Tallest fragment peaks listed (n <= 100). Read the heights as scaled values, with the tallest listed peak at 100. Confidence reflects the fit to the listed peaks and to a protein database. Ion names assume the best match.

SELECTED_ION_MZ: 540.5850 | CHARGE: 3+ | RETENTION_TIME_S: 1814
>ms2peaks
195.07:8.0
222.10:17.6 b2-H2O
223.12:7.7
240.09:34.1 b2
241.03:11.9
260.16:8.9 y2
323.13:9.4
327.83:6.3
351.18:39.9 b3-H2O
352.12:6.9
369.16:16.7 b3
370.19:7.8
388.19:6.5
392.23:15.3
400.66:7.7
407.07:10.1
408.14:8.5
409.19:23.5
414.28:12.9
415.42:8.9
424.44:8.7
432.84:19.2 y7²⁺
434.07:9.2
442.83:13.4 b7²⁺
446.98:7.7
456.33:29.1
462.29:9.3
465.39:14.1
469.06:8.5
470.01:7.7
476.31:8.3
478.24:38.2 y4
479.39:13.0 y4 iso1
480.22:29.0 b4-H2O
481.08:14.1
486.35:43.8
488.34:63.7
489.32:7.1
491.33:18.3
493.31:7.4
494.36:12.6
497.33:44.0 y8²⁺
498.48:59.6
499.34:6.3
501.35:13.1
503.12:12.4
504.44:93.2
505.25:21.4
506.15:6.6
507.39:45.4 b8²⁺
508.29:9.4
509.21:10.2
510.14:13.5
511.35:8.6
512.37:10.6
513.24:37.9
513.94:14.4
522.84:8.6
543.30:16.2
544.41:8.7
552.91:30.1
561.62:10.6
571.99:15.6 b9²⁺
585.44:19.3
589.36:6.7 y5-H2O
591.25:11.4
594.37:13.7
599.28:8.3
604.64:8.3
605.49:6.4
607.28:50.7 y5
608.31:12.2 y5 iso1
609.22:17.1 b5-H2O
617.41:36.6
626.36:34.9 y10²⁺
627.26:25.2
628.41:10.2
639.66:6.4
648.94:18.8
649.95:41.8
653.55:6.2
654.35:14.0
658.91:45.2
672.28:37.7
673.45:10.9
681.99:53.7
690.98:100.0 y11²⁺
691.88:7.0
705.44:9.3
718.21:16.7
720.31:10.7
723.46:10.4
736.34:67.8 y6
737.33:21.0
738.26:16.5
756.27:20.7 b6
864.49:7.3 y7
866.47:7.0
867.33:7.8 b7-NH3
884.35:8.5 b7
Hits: {"[-17.0265]-QKEEEEKEEAM[+15.9949]LK": "confident"}
Chemical formula: C67H110N16O28S
Monoisotopic mass: 1618.7396 Da
Error: -4.0 ppm
Bond coverage: 8 of 12
Precursor neutral mass: 1618.733 Da

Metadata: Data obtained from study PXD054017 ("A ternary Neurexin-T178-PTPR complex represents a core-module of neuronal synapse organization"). The study's record names Mus musculus and Rattus norvegicus. Sample details: material: brain membrane fraction; treatment: affinity purification with anti-NRX1A; method: Orbitrap Elite, CID top10. Proteins were cut into peptides with trypsin. Precursor fragmentation: CID. Fragments were measured at unit resolution, so match them within 0.5 m/z.